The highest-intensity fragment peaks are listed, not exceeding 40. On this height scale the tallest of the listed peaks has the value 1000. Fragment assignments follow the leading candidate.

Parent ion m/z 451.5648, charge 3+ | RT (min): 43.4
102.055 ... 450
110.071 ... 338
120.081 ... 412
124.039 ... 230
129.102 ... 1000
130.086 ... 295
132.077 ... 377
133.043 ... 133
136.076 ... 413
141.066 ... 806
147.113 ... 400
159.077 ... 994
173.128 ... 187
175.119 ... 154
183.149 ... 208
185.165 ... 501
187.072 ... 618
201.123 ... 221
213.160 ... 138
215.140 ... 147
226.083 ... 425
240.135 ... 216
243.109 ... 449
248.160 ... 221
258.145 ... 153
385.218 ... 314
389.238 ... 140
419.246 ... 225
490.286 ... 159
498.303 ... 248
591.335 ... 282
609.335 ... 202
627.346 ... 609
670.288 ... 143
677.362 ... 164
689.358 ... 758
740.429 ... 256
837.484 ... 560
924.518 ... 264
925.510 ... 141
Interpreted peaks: -
Ranking: unidentified

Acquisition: The material is from Homo sapiens. The protease used was trypsin. Instrument used: Q Exactive HF.